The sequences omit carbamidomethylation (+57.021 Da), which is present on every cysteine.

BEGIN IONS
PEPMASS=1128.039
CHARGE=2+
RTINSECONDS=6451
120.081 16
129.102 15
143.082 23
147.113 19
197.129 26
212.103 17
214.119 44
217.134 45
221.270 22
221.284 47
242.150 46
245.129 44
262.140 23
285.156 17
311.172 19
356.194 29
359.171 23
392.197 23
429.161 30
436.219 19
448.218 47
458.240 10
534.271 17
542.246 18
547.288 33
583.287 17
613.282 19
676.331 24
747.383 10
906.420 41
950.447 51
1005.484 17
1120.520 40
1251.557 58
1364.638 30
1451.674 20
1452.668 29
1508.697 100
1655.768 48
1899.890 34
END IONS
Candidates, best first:
* AAVNPFFGSIMDVTEEVWDK - low
* AAVNPFFGSLMDVTEEVWDK - very low
The I/L forms fit the peaks equally well.
Precursor neutral mass: 2254.063 Da
Interpreted peaks, taking the likeliest candidate:
mz,ion
1508.697,y_13
1251.557,y_10
950.447,y_16++
1655.768,y_14
448.218,y_3
242.150,b_3
217.134,PF-CO internal
245.129,PF internal
214.119,VN internal
906.420,y_7
1120.520,y_9
1899.890,y_16
547.288,y_4
1364.638,y_11
356.194,b_4
1452.668,y_12 isotope
676.331,y_5
359.171,NPF internal
392.197,PFF internal
143.082,b_2
262.140,y_2
1451.674,y_12
436.219,b_5-NH3
147.113,y_1
311.172,VNP internal
212.103,NP internal
1005.484,y_8
285.156,AVN internal
583.287,b_6-NH3
120.081,Imm-F
129.102,y_1-H2O
747.383,b_7
458.240,VNPF internal

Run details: Sample: Homo sapiens. The sample: material: kidney tissue; method: LC-MS/MS, Q Exactive HF. Acquired with HCD fragmentation.